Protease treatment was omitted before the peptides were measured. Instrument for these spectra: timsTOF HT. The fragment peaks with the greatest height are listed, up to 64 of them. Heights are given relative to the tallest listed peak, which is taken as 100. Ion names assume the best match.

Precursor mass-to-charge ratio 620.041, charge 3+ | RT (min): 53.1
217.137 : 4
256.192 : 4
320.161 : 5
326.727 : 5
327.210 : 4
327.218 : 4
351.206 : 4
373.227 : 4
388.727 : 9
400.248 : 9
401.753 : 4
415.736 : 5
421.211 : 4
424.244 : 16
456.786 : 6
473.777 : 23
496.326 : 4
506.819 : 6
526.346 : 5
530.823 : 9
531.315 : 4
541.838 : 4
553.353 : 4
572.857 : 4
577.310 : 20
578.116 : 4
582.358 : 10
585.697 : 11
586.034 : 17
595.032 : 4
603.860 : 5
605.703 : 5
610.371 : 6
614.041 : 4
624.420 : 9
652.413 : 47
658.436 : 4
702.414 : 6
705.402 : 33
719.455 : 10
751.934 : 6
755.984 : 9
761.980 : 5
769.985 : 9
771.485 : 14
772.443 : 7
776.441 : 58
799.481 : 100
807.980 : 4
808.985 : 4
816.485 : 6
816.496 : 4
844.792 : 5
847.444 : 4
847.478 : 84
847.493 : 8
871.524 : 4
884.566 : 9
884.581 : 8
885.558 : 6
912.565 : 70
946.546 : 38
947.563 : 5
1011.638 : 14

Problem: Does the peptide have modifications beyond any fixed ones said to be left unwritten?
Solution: Yes. Modification list: acetylation on the N-terminus.

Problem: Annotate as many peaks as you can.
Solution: 320.161 [y3], 421.211 [y4], 577.310 [y5], 705.402 [y6], 776.441 [y7], 388.727 [y7^2+], 847.478 [y8], 424.244 [y8^2+], 946.546 [y9], 473.777 [y9^2+], 603.860 [y11^2+], 816.496 [y15^2+], 582.358 [y16^3+], 496.326 [b4], 553.353 [b5], 652.413 [b6], 799.481 [b7], 400.248 [b7^2+], 912.565 [b8], 456.786 [b8^2+], 1011.638 [b9], 541.838 [b10^2+], 719.455 [b13^2+], 769.985 [b14^2+], 415.736 [y8-17^2+], 807.980 [y15-17^2+], 624.420 [a6], 771.485 [a7], 614.041 [p-18^3+]

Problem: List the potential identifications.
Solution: (ac)-ALLRGVFIVAAKRTPFG [0.99]